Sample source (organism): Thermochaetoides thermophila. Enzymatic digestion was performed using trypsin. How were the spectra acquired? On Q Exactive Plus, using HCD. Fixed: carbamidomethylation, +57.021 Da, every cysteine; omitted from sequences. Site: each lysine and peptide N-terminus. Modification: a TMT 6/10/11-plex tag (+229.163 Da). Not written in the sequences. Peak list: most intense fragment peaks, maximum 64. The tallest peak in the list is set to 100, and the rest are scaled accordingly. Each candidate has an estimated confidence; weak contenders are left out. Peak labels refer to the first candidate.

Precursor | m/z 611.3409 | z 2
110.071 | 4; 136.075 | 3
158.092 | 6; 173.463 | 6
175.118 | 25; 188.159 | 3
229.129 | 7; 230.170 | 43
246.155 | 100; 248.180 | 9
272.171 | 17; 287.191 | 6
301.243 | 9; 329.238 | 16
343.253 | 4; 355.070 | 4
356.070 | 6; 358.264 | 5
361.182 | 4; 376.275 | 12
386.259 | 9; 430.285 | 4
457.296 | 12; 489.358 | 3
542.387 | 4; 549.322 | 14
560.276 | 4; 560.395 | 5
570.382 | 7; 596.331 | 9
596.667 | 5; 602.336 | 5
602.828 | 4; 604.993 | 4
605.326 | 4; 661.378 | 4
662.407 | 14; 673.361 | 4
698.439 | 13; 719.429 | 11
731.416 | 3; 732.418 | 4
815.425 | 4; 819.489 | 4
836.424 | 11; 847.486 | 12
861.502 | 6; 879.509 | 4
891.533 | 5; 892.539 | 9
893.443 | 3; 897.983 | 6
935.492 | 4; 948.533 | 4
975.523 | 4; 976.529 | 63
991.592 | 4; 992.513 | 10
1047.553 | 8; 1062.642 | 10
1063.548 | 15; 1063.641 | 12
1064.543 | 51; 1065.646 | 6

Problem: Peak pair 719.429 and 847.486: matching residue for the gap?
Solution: Gap of 128.057 observed, consistent with residue mass 128.059 for glutamine (Q).

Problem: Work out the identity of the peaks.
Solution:
175.118,y1 +R
246.155,y2 +A
560.276,y5 +GQE
673.361,y6 +L
836.424,y7 +Y
935.492,y8 +V
287.191,b1 +G
386.259,b2 +V
549.322,b3 +Y
662.407,b4 +L
719.429,b5 +G
847.486,b6 +Q
976.529,b7 +E
158.092,y1-17
229.129,y2-17
358.264,a2
819.489,a6
948.533,a7
602.336,precursor-18(2+)
602.828,precursor-17(2+)
136.075,Imm-Y
230.170,tag ion

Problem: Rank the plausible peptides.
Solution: GVYLGQEAR
Match confidence: very strong, 99%

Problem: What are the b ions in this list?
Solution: b1, b2, b3, b4, b5, b6 and b7.

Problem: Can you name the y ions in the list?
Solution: y1, y2, y5, y6, y7 and y8.

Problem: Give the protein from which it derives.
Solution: Beta-glucosidase cel3A (CTHT_0064940, G0SG40, Chaetomium thermophilum), residues 121 to 129.

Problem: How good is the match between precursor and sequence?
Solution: That is an error of -3.6 ppm, since the calculated m/z is 611.3431.